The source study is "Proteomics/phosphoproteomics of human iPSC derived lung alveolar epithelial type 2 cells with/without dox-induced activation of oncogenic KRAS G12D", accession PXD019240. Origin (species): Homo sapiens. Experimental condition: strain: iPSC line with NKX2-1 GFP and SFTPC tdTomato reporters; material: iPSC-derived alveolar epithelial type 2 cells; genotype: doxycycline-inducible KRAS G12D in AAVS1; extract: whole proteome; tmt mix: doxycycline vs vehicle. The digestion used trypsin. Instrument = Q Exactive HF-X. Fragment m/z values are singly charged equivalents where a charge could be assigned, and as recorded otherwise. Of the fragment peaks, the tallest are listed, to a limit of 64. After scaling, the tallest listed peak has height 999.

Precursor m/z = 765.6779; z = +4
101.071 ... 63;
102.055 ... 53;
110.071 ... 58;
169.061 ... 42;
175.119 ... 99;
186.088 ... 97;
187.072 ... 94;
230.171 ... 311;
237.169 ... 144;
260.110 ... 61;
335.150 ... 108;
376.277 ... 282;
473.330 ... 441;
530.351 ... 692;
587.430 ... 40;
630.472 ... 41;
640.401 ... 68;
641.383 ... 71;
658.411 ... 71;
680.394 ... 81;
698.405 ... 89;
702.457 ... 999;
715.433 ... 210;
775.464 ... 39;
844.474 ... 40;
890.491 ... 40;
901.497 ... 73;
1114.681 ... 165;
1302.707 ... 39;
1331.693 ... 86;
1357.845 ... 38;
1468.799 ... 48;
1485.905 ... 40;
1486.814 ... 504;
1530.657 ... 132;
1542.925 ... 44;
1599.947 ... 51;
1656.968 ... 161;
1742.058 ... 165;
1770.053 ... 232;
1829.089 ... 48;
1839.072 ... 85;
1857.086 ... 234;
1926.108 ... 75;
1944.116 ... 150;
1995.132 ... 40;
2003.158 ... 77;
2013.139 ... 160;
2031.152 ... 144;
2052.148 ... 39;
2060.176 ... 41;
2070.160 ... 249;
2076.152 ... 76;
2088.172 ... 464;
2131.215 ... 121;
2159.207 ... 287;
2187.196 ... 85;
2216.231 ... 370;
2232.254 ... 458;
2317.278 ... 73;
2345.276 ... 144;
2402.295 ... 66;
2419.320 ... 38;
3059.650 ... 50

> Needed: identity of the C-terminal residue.
That is lysine (K).

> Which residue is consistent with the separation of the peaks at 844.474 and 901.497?
Measured gap 57.023 versus residue mass 57.021: a match to glycine (G).

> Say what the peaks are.
y1	376.277
y2	473.330
y2++	237.169
y3	530.351
y4	658.411
y5	715.433
y6	844.474
y7	901.497
b1	587.430
b2	702.457
b6	1357.845
b7	1485.905
b8	1542.925
b9	1599.947
b10	1656.968
b11	1770.053
b12	1857.086
b13	1944.116
b14	2031.152
b15	2088.172
b16	2159.207
b17	2216.231
b18	2345.276
b19	2402.295
y4-H2O	640.401
y4-NH3	641.383
y5-NH3	698.405
b12-H2O	1839.072
b13-H2O	1926.108
b14-H2O	2013.139
b15-H2O	2070.160
a11	1742.058
a12	1829.089
a14	2003.158
a15	2060.176
a16	2131.215
a18	2317.278
internal GE-H2O	169.061
internal QG	186.088
internal GE	187.072
Imm-Q	101.071
Imm-E	102.055
tag ion	230.171

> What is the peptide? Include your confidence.
[TMT6plex]-K[TMT6plex]DPSK[TMT6plex]NQGGGLSSSGAGEGQGPK[TMT6plex], near certain, 99%

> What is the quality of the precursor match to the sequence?
A theoretical m/z of 765.6777 puts the error at +0.2 ppm.

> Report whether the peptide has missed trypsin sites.
2 (after K1 and K5).

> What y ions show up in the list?
y1, y2, y3, y4, y5, y6 and y7.